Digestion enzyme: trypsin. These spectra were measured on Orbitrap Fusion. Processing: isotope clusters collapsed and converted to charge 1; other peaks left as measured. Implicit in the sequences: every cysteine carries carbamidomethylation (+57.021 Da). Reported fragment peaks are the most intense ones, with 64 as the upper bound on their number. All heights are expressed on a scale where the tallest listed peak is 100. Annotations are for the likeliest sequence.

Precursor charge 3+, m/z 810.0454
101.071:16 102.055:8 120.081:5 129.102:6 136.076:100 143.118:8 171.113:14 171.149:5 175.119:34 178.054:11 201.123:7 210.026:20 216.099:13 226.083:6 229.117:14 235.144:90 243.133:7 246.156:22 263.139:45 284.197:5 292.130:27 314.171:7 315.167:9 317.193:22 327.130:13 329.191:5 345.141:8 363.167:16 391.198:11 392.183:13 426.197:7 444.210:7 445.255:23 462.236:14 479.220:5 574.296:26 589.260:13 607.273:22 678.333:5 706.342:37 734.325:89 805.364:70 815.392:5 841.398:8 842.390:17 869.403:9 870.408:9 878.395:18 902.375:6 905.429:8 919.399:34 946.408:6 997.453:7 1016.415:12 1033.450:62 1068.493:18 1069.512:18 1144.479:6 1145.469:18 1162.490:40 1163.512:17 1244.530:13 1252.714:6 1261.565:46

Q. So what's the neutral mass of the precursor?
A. 2427.114 Da [(m/z − 1.00728) × 3].

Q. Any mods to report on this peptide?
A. No, nothing to report.

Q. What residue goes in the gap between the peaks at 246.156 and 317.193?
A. With a residue mass of 71.037, alanine (A) matches the gap of 71.037.

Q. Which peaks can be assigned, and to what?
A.
* 136.08 = Y immonium
* 235.14 = a2
* 734.33 = y6
* 805.36 = y7
* 1033.45 = y9
* 1261.57 = y11
* 263.14 = b2
* 1162.49 = y10
* 706.34 = b6
* 919.40 = y8
* 175.12 = y1
* 292.13 = int(YQ)
* 574.30 = y5
* 445.26 = y4
* 246.16 = y2
* 317.19 = y3
* 607.27 = b5
* 1068.49 = b9
* 1145.47 = y10-NH3
* 363.17 = int(YQA)
* 101.07 = Q immonium
* 171.11 = int(AV)
* 229.12 = int(VE)
* 462.24 = int(VYQA)
* 1244.53 = y11-NH3
* 392.18 = b3
* 216.10 = int(SQ)
* 327.13 = int(ESQ-H2O)
* 589.26 = b5-H2O
* 1016.42 = y9-NH3
* 391.20 = int(QVY)
* 870.41 = b7 M+1
* 315.17 = int(SQV)
* 869.40 = b7
* 143.12 = int(AV-CO)
* 345.14 = int(ESQ)
* 102.06 = E immonium
* 997.45 = b8
* 444.21 = int(VESQ)
* 201.12 = int(VE-CO)
* 1144.48 = y10-H2O
* 902.38 = y8-NH3
* 479.22 = b4

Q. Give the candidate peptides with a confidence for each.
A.
#1 YVESQVYQAVVENNACEQAAR - almost certain